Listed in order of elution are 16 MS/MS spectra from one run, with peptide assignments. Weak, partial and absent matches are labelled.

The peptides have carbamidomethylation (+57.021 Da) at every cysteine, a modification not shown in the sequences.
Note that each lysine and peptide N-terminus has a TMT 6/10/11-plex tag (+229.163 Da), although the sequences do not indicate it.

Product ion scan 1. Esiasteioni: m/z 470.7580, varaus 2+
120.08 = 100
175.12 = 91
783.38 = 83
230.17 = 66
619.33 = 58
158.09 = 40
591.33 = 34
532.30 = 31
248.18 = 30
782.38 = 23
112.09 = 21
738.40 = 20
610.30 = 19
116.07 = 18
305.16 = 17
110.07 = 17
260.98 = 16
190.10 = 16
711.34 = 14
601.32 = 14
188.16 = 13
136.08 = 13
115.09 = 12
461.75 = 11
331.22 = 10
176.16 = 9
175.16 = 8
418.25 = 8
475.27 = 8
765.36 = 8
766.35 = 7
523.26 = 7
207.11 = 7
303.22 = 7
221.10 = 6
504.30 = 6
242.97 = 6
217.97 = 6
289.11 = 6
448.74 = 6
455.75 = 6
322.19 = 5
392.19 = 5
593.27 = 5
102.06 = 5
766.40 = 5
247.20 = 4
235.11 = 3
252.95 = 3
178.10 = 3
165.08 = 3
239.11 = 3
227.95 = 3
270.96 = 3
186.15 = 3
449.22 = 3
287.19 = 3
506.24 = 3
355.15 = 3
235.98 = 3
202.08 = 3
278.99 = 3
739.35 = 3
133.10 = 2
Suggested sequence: TSGGSFR [very strong, 98%]
Modified residues: only the fixed ones; Calculated mass: 939.4977 Da; Error: +4.0 ppm; Matched intensity: 63%; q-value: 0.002; Taxon: Homo sapiens; Precursor neutral mass: 939.501 Da; Specificity: one end was not made by the enzyme; Residues whose order the peaks leave open: none
Assigned peaks:
* 120.08 = imm. F
* 175.12 = y1
* 230.17 = intact tag
* 619.33 = b5
* 158.09 = y1-NH3
* 591.33 = a5
* 532.30 = b4
* 112.09 = imm. R-NH3
* 738.40 = a6
* 610.30 = y6
* 305.16 = y2-NH3
* 601.32 = b5-H2O
* 461.75 = p-H2O++
* 331.22 = b1
* 418.25 = b2
* 475.27 = b3
* 523.26 = y5
* 207.11 = internal SF-CO
* 303.22 = a1
* 504.30 = a4
* 289.11 = internal SGGS
* 322.19 = y2
* 392.19 = y3-NH3
* 593.27 = y6-NH3
* 766.40 = b6
* 235.11 = internal SF
* 449.22 = y4-NH3
* 506.24 = y5-NH3
* 202.08 = internal SGG

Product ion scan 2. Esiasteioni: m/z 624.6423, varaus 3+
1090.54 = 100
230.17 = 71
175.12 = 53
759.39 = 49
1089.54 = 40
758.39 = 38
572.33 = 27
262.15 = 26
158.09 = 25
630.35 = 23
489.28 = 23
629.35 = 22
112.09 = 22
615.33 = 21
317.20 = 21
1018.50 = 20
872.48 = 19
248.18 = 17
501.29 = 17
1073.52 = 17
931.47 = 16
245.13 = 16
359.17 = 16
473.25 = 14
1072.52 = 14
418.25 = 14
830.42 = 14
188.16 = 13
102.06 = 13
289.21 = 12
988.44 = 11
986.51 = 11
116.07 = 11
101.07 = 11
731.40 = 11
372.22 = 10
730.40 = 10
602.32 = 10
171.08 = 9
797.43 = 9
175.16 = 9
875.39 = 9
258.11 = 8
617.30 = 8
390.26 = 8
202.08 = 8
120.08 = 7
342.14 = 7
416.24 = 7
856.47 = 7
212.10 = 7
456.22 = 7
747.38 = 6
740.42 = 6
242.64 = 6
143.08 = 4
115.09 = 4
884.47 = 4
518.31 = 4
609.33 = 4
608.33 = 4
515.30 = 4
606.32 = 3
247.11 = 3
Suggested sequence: GEVGPAGSP[+15.9949]GSNGSP[+15.9949]GQR [moderate, 75%]
Precursor neutral mass: 1870.905 Da
Assigned peaks:
* 230.17 = intact tag
* 175.12 = y1
* 572.33 = b4
* 158.09 = y1-NH3
* 112.09 = imm. R-NH3
* 473.25 = y4
* 102.06 = imm. E
* 988.44 = y10
* 101.07 = imm. Q
* 797.43 = b7
* 875.39 = y9
* 617.30 = y6
* 416.24 = b2
* 856.47 = a8
* 456.22 = y4-NH3
* 740.42 = b6
* 884.47 = b8
* 515.30 = b3

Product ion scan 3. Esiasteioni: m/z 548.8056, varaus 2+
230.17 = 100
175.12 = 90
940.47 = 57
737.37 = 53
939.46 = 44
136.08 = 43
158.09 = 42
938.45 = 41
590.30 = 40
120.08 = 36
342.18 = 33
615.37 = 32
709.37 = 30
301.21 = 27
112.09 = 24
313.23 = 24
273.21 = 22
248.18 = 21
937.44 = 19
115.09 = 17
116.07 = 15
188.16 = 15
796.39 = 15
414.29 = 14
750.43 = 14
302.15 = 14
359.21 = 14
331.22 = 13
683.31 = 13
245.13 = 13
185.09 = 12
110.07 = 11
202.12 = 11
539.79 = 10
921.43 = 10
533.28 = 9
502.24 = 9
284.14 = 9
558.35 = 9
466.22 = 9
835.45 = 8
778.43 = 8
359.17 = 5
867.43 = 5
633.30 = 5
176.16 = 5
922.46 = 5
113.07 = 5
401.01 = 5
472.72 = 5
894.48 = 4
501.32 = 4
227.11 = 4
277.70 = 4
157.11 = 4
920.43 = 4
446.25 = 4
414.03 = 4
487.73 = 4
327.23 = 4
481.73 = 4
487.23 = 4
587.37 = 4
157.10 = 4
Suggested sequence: AISGGYGSR [very strong, 99%]
Modified residues: only the fixed ones; Calculated mass: 1095.5876 Da; Error: +8.3 ppm; Matched intensity: 44%; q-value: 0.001; Precursor neutral mass: 1095.597 Da; Specificity: one end was not made by the enzyme; Residues whose order the peaks leave open: none
Assigned peaks:
* 230.17 = intact tag
* 175.12 = y1
* 136.08 = imm. Y
* 158.09 = y1-NH3
* 615.37 = b5
* 301.21 = b1
* 112.09 = imm. R-NH3
* 273.21 = a1
* 796.39 = y8
* 414.29 = b2
* 750.43 = a6
* 302.15 = y3-NH3
* 683.31 = y7
* 245.13 = y2-NH3
* 558.35 = b4
* 835.45 = b7
* 778.43 = b6
* 501.32 = b3
* 157.11 = y1-H2O
* 587.37 = a5

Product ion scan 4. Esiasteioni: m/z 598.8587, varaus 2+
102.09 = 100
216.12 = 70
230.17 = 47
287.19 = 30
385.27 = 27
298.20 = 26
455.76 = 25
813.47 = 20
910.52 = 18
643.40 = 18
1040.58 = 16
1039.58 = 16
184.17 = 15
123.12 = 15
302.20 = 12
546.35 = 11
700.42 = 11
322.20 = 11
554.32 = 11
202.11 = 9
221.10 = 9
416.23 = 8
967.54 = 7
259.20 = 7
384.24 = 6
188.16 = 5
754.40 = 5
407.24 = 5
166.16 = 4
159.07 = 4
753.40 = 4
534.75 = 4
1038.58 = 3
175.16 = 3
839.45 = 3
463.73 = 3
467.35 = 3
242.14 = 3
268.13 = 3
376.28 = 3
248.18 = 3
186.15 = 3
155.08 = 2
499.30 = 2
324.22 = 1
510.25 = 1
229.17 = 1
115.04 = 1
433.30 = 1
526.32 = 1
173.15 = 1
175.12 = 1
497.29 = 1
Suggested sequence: GPP[+15.9949]GPP[+15.9949]GK [moderate, 75%]
Precursor neutral mass: 1195.703 Da
Assigned peaks:
* 230.17 = intact tag
* 287.19 = b1
* 455.76 = y7++
* 813.47 = y6
* 910.52 = y7
* 643.40 = y4
* 546.35 = y3
* 700.42 = y5
* 322.20 = y4++
* 554.32 = b4
* 259.20 = a1
* 384.24 = b2
* 407.24 = y6++
* 268.13 = internal PP[+15.9949]G
* 376.28 = y1
* 433.30 = y2
* 526.32 = a4
* 497.29 = b3

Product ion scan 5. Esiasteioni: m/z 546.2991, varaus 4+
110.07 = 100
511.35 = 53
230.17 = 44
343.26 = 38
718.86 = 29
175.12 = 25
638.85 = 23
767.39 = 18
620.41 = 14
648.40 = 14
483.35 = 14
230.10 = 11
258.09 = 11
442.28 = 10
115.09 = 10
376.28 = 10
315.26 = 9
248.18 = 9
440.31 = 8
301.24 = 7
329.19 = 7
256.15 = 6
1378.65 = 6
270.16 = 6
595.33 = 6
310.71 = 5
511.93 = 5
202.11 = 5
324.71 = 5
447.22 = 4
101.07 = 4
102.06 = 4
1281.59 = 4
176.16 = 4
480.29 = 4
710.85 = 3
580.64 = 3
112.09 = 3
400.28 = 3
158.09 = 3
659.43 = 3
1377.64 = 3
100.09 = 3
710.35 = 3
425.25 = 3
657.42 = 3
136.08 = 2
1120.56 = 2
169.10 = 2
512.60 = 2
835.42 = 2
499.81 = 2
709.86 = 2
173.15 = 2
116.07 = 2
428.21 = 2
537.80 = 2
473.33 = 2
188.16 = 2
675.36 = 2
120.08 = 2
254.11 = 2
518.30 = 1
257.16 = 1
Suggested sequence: LPAHPCSTECKPAVR as its M+1 isotope [very strong, 99%]
Modified residues: only the fixed ones; Calculated mass: 2180.1600 Da; Matched intensity: 80%; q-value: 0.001; Taxon: Mus musculus; Precursor neutral mass: 2181.167 Da (M+1 peak); Residues whose order the peaks leave open: T8-E9, P12-V14
Assigned peaks:
* 110.07 = imm. H
* 511.35 = b3
* 230.17 = intact tag
* 343.26 = b1
* 718.86 = y10++
* 175.12 = y1
* 638.85 = y9++
* 767.39 = y11++
* 620.41 = a4
* 648.40 = b4
* 483.35 = a3
* 230.10 = internal PC-CO
* 258.09 = internal PC
* 442.28 = y4
* 315.26 = a1
* 440.31 = b2
* 595.33 = y8++
* 511.93 = y11+++
* 324.71 = b4++
* 102.06 = imm. E
* 480.29 = y6++
* 710.85 = y10-NH3++ isotope
* 580.64 = b11+++
* 112.09 = imm. R-NH3
* 400.28 = y5++
* 158.09 = y1-NH3
* 710.35 = y10-NH3++
* 425.25 = y4-NH3
* 169.10 = internal PA
* 709.86 = y10-H2O++
* 518.30 = internal CK
* 257.16 = y2-NH3

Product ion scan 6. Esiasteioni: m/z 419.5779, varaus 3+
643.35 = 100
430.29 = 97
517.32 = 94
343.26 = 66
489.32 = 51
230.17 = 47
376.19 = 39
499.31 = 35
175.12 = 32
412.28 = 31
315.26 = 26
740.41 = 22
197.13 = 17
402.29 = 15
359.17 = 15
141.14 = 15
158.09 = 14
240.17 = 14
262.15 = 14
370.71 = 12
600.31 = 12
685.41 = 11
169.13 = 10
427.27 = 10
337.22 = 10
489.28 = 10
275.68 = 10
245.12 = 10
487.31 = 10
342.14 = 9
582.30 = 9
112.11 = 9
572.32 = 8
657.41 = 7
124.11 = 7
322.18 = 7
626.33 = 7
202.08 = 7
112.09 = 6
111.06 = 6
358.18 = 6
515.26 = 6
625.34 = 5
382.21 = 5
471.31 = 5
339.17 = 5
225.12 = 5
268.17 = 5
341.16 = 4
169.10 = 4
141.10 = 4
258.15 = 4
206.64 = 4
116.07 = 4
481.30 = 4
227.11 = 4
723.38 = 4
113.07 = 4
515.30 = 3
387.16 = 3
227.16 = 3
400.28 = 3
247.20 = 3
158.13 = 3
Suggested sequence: LSSPAT[-18.0106]LNSR [strong, 90%]
Modified residues: dehydration on T6; Calculated mass: 1255.7087 Da; Error: +2.5 ppm; Matched intensity: 82%; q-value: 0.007; Taxon: Sus scrofa; Precursor neutral mass: 1255.712 Da; Residues whose order the peaks leave open: none
Assigned peaks:
* 643.35 = y6
* 430.29 = b2
* 517.32 = b3
* 343.26 = b1
* 489.32 = a3
* 230.17 = intact tag
* 376.19 = y3
* 499.31 = b3-H2O
* 175.12 = y1
* 412.28 = b2-H2O
* 315.26 = a1
* 740.41 = y7
* 197.13 = internal T[-18.0106]L
* 402.29 = a2
* 359.17 = y3-NH3
* 158.09 = y1-NH3
* 262.15 = y2
* 370.71 = y7++
* 685.41 = b5
* 169.13 = internal T[-18.0106]L-CO
* 489.28 = y4
* 245.12 = y2-NH3
* 572.32 = y5
* 657.41 = a5
* 322.18 = y6++
* 626.33 = y6-NH3
* 202.08 = internal NS
* 112.09 = imm. R-NH3
* 358.18 = y3-H2O
* 625.34 = y6-H2O
* 382.21 = internal AT[-18.0106]LN
* 339.17 = internal SPAT[-18.0106]
* 268.17 = internal AT[-18.0106]L
* 169.10 = internal PA
* 141.10 = internal PA-CO
* 723.38 = y7-NH3

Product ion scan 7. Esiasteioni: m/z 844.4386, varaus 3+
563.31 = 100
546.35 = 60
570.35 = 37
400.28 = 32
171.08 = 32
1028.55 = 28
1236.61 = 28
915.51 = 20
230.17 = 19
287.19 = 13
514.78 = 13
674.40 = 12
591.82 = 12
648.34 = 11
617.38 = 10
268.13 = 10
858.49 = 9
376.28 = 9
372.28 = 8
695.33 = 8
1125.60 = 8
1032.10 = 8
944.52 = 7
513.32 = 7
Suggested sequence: GLP[+15.9949]GPP[+15.9949]GNNGNP[+15.9949]GPP[+15.9949]GPSGAP[+15.9949]GK [moderate, 70%]
Precursor neutral mass: 2530.294 Da
Assigned peaks:
* 563.31 = y10++
* 546.35 = y3
* 570.35 = b4
* 400.28 = b2
* 171.08 = internal P[+15.9949]G
* 1028.55 = y9
* 1236.61 = b11
* 915.51 = y8
* 230.17 = intact tag
* 287.19 = b1
* 514.78 = y9++
* 674.40 = y5
* 591.82 = y11++
* 648.34 = y12++
* 617.38 = y4
* 268.13 = internal P[+15.9949]GP
* 858.49 = y7
* 376.28 = y1
* 372.28 = a2
* 1125.60 = y10
* 513.32 = b3

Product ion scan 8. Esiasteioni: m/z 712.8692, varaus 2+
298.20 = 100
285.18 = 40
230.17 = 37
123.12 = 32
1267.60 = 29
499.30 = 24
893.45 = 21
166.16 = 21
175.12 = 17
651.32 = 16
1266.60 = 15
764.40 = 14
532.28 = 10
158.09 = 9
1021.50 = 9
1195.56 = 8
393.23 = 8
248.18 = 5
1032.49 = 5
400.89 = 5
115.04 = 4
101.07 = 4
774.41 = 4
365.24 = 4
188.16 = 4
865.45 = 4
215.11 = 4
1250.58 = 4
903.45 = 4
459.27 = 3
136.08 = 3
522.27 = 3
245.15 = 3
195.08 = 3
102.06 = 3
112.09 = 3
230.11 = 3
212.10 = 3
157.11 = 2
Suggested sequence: YEELQ[+0.9840]QTAGR [very strong, 99%]
Modified residues: deamidation on Q5; Calculated mass: 1423.7146 Da; Error: +6.5 ppm; Matched intensity: 39%; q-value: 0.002; Precursor neutral mass: 1423.724 Da; Residues whose order the peaks leave open: T7-G9
Assigned peaks:
* 230.17 = intact tag
* 893.45 = b5
* 175.12 = y1
* 651.32 = b3
* 764.40 = b4
* 532.28 = y5
* 158.09 = y1-NH3
* 1021.50 = b6
* 393.23 = b1
* 1032.49 = y9
* 101.07 = imm. Q
* 774.41 = y7
* 365.24 = a1
* 865.45 = a5
* 215.11 = y2-NH3
* 903.45 = y8
* 136.08 = imm. Y
* 522.27 = b2
* 102.06 = imm. E
* 112.09 = imm. R-NH3
* 230.11 = internal TAG
* 212.10 = internal TAG-H2O
* 157.11 = y1-H2O

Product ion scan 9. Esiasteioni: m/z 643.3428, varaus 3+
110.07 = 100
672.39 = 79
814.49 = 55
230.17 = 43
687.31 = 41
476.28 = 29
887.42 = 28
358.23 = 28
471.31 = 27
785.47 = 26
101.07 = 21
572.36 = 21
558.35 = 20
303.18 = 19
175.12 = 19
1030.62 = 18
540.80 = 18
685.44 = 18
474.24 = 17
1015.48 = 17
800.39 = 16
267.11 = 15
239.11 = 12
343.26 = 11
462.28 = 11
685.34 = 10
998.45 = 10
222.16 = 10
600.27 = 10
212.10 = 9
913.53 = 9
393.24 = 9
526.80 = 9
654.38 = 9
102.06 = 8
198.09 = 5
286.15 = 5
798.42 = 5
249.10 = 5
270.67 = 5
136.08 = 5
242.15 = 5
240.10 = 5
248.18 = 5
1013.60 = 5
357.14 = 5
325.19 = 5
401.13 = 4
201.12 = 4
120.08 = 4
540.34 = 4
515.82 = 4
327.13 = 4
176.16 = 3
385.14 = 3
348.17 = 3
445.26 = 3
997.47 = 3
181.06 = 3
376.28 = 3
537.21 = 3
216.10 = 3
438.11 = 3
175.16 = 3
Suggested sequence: QISNLQQSISD[-18.0106]AEQR [weak, 60%]; alternatively QISNLQQSISDAE[-18.0106]QR [very weak, 25%]
Same sequence; the site is what is uncertain.
Taxon: Homo sapiens; Precursor neutral mass: 1927.007 Da
Assigned peaks for the leading candidate:
* 672.39 = b4
* 230.17 = intact tag
* 687.31 = y6
* 887.42 = y8
* 358.23 = b1
* 471.31 = b2
* 785.47 = b5
* 101.07 = imm. Q
* 558.35 = b3
* 303.18 = y2
* 175.12 = y1
* 1015.48 = y9
* 800.39 = y7
* 998.45 = y9-NH3
* 600.27 = y5
* 913.53 = b6
* 654.38 = b4-H2O
* 102.06 = imm. E
* 198.09 = internal QS-H2O
* 286.15 = y2-NH3
* 242.15 = internal LQ
* 201.12 = internal IS
* 540.34 = b3-H2O
* 385.14 = internal SD[-18.0106]AE
* 997.47 = y9-H2O
* 216.10 = internal QS

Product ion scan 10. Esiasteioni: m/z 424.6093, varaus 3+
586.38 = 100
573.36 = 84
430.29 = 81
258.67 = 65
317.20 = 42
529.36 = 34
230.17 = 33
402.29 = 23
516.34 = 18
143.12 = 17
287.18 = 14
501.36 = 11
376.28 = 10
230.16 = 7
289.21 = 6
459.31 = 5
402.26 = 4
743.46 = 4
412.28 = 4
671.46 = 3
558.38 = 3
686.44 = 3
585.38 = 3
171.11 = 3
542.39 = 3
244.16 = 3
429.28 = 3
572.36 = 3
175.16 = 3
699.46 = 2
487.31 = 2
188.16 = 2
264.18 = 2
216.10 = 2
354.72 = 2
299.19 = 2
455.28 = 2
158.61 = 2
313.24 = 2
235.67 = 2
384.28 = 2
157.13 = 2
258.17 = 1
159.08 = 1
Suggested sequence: SLVGLGGT[-18.0106]K [strong, 90%]
Modified residues: dehydration on T8; Calculated mass: 1270.8015 Da; Error: +3.6 ppm; Matched intensity: 92%; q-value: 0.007; Taxon: Homo sapiens; Precursor neutral mass: 1270.806 Da; Residues whose order the peaks leave open: none
Assigned peaks:
* 586.38 = b4
* 573.36 = y4
* 430.29 = b2
* 258.67 = y3++
* 317.20 = b1
* 529.36 = b3
* 230.17 = intact tag
* 402.29 = a2
* 516.34 = y3
* 143.12 = internal GL-CO
* 287.18 = y4++
* 501.36 = a3
* 376.28 = y1
* 230.16 = y2++
* 289.21 = a1
* 459.31 = y2
* 743.46 = y6
* 412.28 = b2-H2O
* 671.46 = a5
* 558.38 = a4
* 686.44 = y5
* 171.11 = internal GL
* 699.46 = b5

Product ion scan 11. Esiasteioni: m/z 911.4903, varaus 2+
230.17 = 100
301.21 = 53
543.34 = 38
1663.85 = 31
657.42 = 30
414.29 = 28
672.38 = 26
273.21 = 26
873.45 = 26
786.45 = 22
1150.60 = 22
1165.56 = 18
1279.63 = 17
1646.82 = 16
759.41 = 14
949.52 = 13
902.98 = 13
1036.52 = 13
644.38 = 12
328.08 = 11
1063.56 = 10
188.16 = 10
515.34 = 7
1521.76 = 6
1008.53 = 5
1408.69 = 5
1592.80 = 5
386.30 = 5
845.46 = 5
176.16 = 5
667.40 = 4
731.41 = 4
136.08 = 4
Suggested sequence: ALEESNYELE[-18.0106]GK [strong, 85%]
Modified residues: dehydration on E10; Calculated mass: 1820.9562 Da; Error: +5.4 ppm; Matched intensity: 86%; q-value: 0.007; Precursor neutral mass: 1820.966 Da; Residues whose order the peaks leave open: L9-K12
Assigned peaks:
* 230.17 = intact tag
* 301.21 = b1
* 543.34 = b3
* 657.42 = y4
* 414.29 = b2
* 672.38 = b4
* 273.21 = a1
* 873.45 = b6
* 786.45 = y5
* 1150.60 = y8
* 1165.56 = b8
* 1279.63 = y9
* 759.41 = b5
* 949.52 = y6
* 902.98 = p-NH3++
* 1036.52 = b7
* 644.38 = a4
* 1063.56 = y7
* 515.34 = a3
* 1521.76 = y11
* 1008.53 = a7
* 1408.69 = y10
* 386.30 = a2
* 845.46 = a6
* 731.41 = a5
* 136.08 = imm. Y

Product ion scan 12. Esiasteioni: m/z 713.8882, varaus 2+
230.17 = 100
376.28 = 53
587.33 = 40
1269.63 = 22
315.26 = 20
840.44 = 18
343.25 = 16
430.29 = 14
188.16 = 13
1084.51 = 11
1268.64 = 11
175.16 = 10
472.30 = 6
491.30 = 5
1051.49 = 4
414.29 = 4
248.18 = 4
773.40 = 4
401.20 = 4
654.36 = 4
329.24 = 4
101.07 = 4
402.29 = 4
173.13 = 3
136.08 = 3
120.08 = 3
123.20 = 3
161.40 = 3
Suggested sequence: IQ[+0.9840]DWYDK [very strong, 99%]
Modified residues: deamidation on Q2; Calculated mass: 1425.7546 Da; Error: +5.1 ppm; Matched intensity: 73%; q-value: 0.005; Taxon: Homo sapiens; Precursor neutral mass: 1425.762 Da; Residues whose order the peaks leave open: none
Assigned peaks:
* 230.17 = intact tag
* 376.28 = y1
* 587.33 = b3
* 315.26 = a1
* 840.44 = y4
* 343.25 = b1
* 1084.51 = y6
* 472.30 = b2
* 491.30 = y2
* 1051.49 = b6
* 773.40 = b4
* 654.36 = y3
* 136.08 = imm. Y

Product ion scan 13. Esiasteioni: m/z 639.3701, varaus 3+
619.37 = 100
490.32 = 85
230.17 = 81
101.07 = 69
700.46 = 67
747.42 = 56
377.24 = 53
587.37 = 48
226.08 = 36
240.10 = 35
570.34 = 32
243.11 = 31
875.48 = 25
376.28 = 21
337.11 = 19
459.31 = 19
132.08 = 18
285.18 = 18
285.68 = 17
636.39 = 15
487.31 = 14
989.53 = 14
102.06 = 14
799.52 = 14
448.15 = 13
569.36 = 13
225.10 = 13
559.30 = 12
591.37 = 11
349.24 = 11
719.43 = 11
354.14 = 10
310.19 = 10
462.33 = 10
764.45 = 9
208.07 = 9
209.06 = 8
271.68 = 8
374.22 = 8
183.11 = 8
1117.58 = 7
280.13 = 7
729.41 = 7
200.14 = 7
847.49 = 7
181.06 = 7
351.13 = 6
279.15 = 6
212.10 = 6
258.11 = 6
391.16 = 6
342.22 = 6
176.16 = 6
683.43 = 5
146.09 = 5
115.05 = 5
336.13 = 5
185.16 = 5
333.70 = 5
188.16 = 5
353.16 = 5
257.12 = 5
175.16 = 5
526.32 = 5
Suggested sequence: FLEQQNQVLQT[-18.0106]K [strong, 90%]
Modified residues: dehydration on T11; Calculated mass: 1915.0933 Da; Error: -2.5 ppm; Matched intensity: 75%; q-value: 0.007; Precursor neutral mass: 1915.088 Da; Residues whose order the peaks leave open: none
Assigned peaks:
* 619.37 = b3
* 490.32 = b2
* 230.17 = intact tag
* 101.07 = imm. Q
* 700.46 = y4
* 747.42 = b4
* 377.24 = b1
* 587.37 = y3
* 240.10 = internal EQ-H2O
* 570.34 = y3-NH3
* 243.11 = internal QN
* 875.48 = b5
* 376.28 = y1
* 459.31 = y2
* 285.18 = y3-H2O++
* 285.68 = y3-NH3++
* 989.53 = b6
* 102.06 = imm. E
* 799.52 = y5
* 569.36 = y3-H2O
* 591.37 = a3
* 349.24 = a1
* 719.43 = a4
* 462.33 = a2
* 1117.58 = b7
* 729.41 = b4-H2O
* 847.49 = a5
* 212.10 = internal QT[-18.0106]
* 258.11 = internal EQ
* 342.22 = y4-NH3++
* 683.43 = y4-NH3
* 257.12 = internal QQ

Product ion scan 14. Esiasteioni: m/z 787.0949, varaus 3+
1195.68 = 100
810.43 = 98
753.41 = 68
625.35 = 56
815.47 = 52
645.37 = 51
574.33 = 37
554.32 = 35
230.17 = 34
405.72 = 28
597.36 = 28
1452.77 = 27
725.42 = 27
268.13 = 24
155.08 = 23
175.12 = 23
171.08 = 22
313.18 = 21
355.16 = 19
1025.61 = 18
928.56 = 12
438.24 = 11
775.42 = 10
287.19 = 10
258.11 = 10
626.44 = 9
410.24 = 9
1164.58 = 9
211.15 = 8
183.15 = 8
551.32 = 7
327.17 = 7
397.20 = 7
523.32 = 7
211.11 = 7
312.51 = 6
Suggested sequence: GPP[+15.9949]GAQGPP[+15.9949]GSP[+15.9949]GPLGIAGLTGAR [moderate, 65%]
Precursor neutral mass: 2358.263 Da
Assigned peaks:
* 1195.68 = y13
* 810.43 = b7
* 753.41 = b6
* 625.35 = b5
* 815.47 = y9
* 645.37 = y7
* 574.33 = y6
* 554.32 = b4
* 230.17 = intact tag
* 597.36 = a5
* 1452.77 = y16
* 725.42 = a6
* 268.13 = internal PP[+15.9949]G
* 155.08 = internal GP
* 175.12 = y1
* 171.08 = internal P[+15.9949]G
* 355.16 = internal PP[+15.9949]GS
* 1025.61 = y11
* 928.56 = y10
* 438.24 = internal P[+15.9949]GPLG
* 775.42 = y17++
* 287.19 = b1
* 258.11 = internal P[+15.9949]GS
* 1164.58 = b11
* 211.15 = internal PL
* 183.15 = internal PL-CO
* 551.32 = internal P[+15.9949]GPLGI
* 211.11 = internal PP[+15.9949]

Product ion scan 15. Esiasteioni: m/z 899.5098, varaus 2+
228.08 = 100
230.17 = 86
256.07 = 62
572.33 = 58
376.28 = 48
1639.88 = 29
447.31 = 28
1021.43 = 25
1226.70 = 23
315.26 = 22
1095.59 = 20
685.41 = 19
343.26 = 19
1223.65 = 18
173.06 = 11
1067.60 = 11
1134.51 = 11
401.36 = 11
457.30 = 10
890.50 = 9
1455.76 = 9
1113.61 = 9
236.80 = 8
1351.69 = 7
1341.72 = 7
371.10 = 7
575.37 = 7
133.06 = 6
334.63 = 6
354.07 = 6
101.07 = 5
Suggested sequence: LNDLED[-18.0106]ALQQAK [weak, 60%]; alternatively LNDLE[-18.0106]DALQQAK [very weak, 25%]
Same sequence; the site is what is uncertain.
Taxon: Homo sapiens; Precursor neutral mass: 1797.005 Da
Assigned peaks for the leading candidate:
* 230.17 = intact tag
* 572.33 = b3
* 376.28 = y1
* 447.31 = y2
* 1226.70 = y9
* 315.26 = a1
* 1095.59 = b8
* 685.41 = b4
* 343.26 = b1
* 1223.65 = b9
* 1067.60 = a8
* 457.30 = b2
* 890.50 = p-H2O++
* 1455.76 = y11
* 1113.61 = y8
* 1341.72 = y10
* 575.37 = y3
* 101.07 = imm. Q

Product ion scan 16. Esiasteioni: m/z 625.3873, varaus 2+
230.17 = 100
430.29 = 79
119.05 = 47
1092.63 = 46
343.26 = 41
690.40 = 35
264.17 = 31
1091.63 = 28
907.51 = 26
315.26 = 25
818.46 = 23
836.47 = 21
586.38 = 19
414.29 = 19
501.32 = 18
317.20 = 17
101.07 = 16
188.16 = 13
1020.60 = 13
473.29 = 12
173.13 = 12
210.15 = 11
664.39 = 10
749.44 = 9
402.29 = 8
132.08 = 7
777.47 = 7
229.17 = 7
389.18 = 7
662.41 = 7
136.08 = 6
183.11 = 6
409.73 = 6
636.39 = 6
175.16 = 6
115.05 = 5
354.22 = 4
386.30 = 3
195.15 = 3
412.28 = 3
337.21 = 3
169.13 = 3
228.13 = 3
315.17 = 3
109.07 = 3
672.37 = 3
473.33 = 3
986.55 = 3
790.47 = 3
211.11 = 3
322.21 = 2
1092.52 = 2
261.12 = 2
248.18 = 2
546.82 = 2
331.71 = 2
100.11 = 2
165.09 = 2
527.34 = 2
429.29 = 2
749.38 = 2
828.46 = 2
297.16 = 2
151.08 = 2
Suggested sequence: LASYLD[-18.0106]K [strong, 90%]
Modified residues: dehydration on D6; Calculated mass: 1248.7484 Da; Error: +9.3 ppm; Matched intensity: 43%; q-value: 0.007; Precursor neutral mass: 1248.760 Da; Residues whose order the peaks leave open: D6-K7
Assigned peaks:
* 230.17 = intact tag
* 343.26 = b1
* 907.51 = y6
* 315.26 = a1
* 818.46 = y5-H2O
* 836.47 = y5
* 586.38 = y3
* 414.29 = b2
* 501.32 = b3
* 473.29 = y2
* 664.39 = b4
* 749.44 = y4
* 777.47 = b5
* 136.08 = imm. Y
* 409.73 = y5-H2O++
* 636.39 = a4
* 386.30 = a2
* 473.33 = a3

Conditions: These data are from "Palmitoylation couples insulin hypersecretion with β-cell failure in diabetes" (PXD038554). The analysed material came from Mus musculus. Protease for the digest: trypsin. Data acquired on Q Exactive HF.